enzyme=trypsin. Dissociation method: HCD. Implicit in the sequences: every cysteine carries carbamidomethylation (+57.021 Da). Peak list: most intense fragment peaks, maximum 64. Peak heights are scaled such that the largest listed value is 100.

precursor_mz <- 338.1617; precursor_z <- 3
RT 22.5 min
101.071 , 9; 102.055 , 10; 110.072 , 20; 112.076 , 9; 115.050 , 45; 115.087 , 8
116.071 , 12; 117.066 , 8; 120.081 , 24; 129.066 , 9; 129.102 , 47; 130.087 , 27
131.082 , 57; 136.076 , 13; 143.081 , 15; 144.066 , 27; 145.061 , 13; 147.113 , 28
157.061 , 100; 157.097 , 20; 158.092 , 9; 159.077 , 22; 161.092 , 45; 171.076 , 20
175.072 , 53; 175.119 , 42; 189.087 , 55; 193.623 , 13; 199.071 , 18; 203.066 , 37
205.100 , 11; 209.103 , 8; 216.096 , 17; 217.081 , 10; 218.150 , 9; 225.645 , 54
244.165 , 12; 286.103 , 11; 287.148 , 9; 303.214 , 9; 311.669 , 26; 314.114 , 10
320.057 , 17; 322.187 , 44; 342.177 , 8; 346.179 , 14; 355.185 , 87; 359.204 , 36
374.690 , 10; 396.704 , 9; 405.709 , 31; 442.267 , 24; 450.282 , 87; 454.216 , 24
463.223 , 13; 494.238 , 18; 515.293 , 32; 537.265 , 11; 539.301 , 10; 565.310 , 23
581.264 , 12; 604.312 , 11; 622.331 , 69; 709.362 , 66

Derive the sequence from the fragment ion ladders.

At charge 3+, a precursor m/z of 338.1617 gives a neutral mass of 1011.463 Da.

The y-ion series, read from the C-terminus, with a start of 19.018 (water plus a proton):
y1 147.113: +128.095 = K
y2 303.214: +156.101 = R
y3 450.282: +147.068 = F
y4 565.310: +115.028 = D
y5 622.331: +57.021 = G
y6 709.362: +87.031 = S
Gap between the last y ion and the whole peptide (MH+): 303.11 = a gap, left open

What the steps support is [303.11 Da]SGDFRK; they leave the rest open.

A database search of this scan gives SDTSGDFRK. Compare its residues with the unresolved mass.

- SDT: calculated 303.107, observed 303.11
Calculated mass 1011.462 Da; observed 1011.463 Da.

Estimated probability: 0.99
Assigned peaks:
y1: 147.11
y2: 303.21
y3: 450.28
y3 2+: 225.65
y4: 565.31
y5: 622.33
y5 2+: 311.67
y6: 709.36
y6 2+: 355.19
y7 2+: 405.71
y8 2+: 463.22
b2: 203.07
y1-H2O: 129.10
y1-NH3: 130.09
y6-H2O 2+: 346.18
y7-H2O 2+: 396.70
y8-H2O 2+: 454.22
b3-H2O: 286.10
a2: 175.07
internal-SG-CO: 117.07
internal-SG: 145.06
internal-TS-CO: 161.09
internal-TS-H2O: 171.08
internal-TS: 189.09
internal-DT-H2O: 199.07
internal-DT: 217.08
imm(F): 120.08